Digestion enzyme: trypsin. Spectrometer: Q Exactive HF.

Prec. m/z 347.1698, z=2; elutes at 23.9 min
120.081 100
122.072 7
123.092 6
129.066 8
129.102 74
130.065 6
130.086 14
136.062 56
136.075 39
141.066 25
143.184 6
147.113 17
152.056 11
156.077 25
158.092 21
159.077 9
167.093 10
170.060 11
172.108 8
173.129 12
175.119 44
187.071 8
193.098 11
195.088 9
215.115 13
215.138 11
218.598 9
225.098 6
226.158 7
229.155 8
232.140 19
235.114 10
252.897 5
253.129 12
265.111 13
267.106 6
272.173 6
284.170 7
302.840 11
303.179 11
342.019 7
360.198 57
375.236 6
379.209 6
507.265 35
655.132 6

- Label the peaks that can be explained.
  120.081 imm F; 158.092 y1-NH3; 159.077 a2; 175.119 y1; 187.071 b2; 215.115 y2-NH3; 232.140 y2; 303.179 y3; 360.198 y4; 507.265 y5

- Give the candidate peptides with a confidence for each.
  ADFGAGR
Conf.: confident, 98%

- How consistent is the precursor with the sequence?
  The error is +1.2 ppm relative to the theoretical m/z of 347.1694.

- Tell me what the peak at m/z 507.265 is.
  Identity of m/z 507.265: y5 - the last 5 residues (FGAGR), charge 1+.

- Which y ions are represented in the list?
  y1, y2, y3, y4 and y5.

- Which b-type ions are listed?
  b2.